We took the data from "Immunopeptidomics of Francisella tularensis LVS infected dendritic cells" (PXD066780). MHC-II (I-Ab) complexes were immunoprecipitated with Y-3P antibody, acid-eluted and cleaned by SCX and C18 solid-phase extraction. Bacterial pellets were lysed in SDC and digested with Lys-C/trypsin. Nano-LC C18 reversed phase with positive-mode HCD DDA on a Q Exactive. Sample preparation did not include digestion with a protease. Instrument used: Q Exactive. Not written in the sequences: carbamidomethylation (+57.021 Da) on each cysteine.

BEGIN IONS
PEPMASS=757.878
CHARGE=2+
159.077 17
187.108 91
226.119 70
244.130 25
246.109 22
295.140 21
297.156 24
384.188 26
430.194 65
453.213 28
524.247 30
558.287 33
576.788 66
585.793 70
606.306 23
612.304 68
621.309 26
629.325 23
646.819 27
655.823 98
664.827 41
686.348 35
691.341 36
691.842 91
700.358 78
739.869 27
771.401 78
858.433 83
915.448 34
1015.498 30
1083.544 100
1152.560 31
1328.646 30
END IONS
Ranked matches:
1. DKADKAAASGPASASAP | very strong
Modified residues: none
Chemical formula: C62H103N19O25
Calculated mass: 1513.7372 Da
Explained intensity: 78%
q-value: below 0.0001
Protein match: Integral membrane protein 2C (Itm2c, Q91VK4)
Protein's organism: Mus musculus
Order not fixed by the main ion series: D1-K2, A3-D4, P11-A12, A16-P17
Peak assignments: 159.077 [int(AS)] | 187.108 [y2] | 226.119 [b2-H2O] | 244.130 [b2] | 246.109 [int(SAS)] | 297.156 [b3-H2O] | 430.194 [b4] | 558.287 [b5] | 576.788 [b13-H2O++] | 585.793 [b13++] | 612.304 [b6-NH3] | 621.309 [b14++] | 629.325 [b6] | 655.823 [b15-H2O++] | 664.827 [b15++] | 691.341 [b16-H2O++] | 700.358 [b7] | 771.401 [b8] | 858.433 [b9] | 915.448 [b10] | 1083.544 [b12] | 1152.560 [b13-H2O] | 1328.646 [b15]